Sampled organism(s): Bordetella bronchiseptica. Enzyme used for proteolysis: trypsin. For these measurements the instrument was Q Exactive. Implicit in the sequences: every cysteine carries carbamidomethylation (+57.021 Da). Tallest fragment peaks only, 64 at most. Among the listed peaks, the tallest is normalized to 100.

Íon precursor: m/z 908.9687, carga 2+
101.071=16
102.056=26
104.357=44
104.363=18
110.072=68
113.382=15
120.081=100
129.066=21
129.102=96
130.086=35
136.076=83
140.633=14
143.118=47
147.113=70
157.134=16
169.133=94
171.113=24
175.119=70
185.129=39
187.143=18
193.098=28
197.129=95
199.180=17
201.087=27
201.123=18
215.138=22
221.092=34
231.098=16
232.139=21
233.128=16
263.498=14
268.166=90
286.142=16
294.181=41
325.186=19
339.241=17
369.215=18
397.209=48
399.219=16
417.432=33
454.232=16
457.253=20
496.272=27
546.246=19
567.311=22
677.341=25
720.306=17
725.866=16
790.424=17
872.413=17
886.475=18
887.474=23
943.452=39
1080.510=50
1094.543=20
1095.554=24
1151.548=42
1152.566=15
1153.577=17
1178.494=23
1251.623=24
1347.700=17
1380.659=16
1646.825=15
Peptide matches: {"GIPVAEVAHASTENFFK": "99%"}
Mods: none
Chemical formula: C83H125N21O25
Intensity explained: 40%
Bond coverage: 9 of 16
Protein: Hydrolase, TatD family (L490_2442, A0ABR4RKL5)
Species: Bordetella bronchiseptica
Peaks accounted for:
101.071=16 "?"
102.056=26 "immonium E"
104.357=44 "?"
104.363=18 "?"
110.072=68 "immonium H"
113.382=15 "?"
120.081=100 "immonium F"
129.066=21 "?"
129.102=96 "y1-H2O"
130.086=35 "y1-NH3"
136.076=83 "?"
140.633=14 "?"
143.118=47 "a2"
147.113=70 "y1"
157.134=16 "?"
169.133=94 "?"
171.113=24 "b2"
175.119=70 "?"
185.129=39 "?"
187.143=18 "?"
193.098=28 "?"
197.129=95 "?"
199.180=17 "?"
201.087=27 "?"
201.123=18 "?"
215.138=22 "?"
221.092=34 "?"
231.098=16 "?"
232.139=21 "?"
233.128=16 "?"
263.498=14 "?"
268.166=90 "b3"
286.142=16 "?"
294.181=41 "y2"
325.186=19 "?"
339.241=17 "?"
369.215=18 "?"
397.209=48 "int PVAE"
399.219=16 "?"
417.432=33 "?"
454.232=16 "?"
457.253=20 "?"
496.272=27 "?"
546.246=19 "?"
567.311=22 "b6"
677.341=25 "?"
720.306=17 "?"
725.866=16 "?"
790.424=17 "?"
872.413=17 "y7"
886.475=18 "?"
887.474=23 "?"
943.452=39 "y8"
1080.510=50 "y9"
1094.543=20 "?"
1095.554=24 "?"
1151.548=42 "y10"
1152.566=15 "?"
1153.577=17 "?"
1178.494=23 "?"
1251.623=24 "?"
1347.700=17 "?"
1380.659=16 "?"
1646.825=15 "y15"